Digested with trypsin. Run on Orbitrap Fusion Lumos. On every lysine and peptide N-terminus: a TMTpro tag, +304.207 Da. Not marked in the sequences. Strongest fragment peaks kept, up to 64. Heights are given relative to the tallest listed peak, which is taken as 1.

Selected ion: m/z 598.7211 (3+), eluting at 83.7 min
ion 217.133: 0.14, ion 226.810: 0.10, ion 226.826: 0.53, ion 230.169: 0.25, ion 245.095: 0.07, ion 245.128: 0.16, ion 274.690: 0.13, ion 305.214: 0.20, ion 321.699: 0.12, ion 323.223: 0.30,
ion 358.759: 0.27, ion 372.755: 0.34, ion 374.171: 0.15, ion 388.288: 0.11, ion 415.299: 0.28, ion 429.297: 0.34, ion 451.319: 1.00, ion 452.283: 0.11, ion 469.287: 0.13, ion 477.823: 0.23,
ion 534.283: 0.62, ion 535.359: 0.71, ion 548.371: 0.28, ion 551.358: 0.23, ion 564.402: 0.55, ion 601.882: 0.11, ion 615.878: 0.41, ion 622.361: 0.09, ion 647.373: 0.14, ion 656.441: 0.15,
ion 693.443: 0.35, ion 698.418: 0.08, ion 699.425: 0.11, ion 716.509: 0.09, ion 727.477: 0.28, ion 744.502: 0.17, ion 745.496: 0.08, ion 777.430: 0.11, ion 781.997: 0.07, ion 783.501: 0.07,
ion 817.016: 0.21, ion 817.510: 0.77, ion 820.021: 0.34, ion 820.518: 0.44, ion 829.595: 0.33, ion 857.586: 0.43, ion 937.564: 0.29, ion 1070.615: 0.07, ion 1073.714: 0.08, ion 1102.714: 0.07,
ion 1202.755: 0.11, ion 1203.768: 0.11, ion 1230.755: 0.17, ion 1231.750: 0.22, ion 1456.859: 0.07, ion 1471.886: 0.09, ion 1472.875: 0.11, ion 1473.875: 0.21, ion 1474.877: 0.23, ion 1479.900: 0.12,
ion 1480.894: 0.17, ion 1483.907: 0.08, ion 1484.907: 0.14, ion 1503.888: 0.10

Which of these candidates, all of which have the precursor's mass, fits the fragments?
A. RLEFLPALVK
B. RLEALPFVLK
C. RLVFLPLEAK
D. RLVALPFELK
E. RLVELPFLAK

Answer: D
Count of matched b and y ions: 1 for A, 4 for B, 1 for C, 13 for D and 1 for E.

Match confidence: almost certain, 99%
Marked peaks:
m/z 305.21: whole tag
m/z 372.76: b4++
m/z 374.17: internal PFE
m/z 429.30: b5++
m/z 451.32: y1
m/z 469.29: y5++
m/z 477.82: b6++
m/z 551.36: b7++
m/z 564.40: y2
m/z 615.88: b8++
m/z 656.44: b3-NH3
m/z 693.44: y3
m/z 716.51: a4
m/z 727.48: b4-NH3
m/z 744.50: b4
m/z 829.60: a5
m/z 857.59: b5
m/z 937.56: y5
m/z 1202.76: a8
m/z 1203.77: a8 M+1
m/z 1230.76: b8
m/z 1231.75: b8 M+1